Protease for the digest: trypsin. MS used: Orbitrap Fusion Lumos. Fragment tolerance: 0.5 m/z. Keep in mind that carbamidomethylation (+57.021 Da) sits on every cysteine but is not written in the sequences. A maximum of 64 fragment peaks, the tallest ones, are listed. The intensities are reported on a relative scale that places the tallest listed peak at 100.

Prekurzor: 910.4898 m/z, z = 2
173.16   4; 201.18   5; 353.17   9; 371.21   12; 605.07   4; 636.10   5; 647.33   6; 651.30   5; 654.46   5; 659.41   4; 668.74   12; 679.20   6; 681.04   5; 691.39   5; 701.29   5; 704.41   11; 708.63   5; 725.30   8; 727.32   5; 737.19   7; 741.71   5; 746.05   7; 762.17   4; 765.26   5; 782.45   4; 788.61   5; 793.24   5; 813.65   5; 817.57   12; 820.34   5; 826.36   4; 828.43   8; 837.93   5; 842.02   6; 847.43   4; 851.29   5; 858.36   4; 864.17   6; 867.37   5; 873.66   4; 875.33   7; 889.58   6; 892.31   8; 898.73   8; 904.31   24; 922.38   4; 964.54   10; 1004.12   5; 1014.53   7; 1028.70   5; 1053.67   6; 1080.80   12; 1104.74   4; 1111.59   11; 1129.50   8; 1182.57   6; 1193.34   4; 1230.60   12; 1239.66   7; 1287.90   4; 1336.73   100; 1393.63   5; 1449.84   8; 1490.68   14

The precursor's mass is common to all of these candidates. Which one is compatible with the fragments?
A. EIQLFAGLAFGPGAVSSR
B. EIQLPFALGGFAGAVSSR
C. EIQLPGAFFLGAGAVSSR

C, which is EIQLPGAFFLGAGAVSSR. Matches among the b and y ions: 5 for A, 8 for B and 12 for C.

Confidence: 99%
Marked peaks: {"b3-H2O": 353.17, "b3": 371.21, "y7": 647.33, "y14²⁺": 668.74, "b7-H2O": 691.39, "y8": 704.41, "y9": 817.57, "a8": 828.43, "y10": 964.54, "y11": 1111.59, "y12": 1182.57, "y13": 1239.66, "y14": 1336.73, "y15": 1449.84}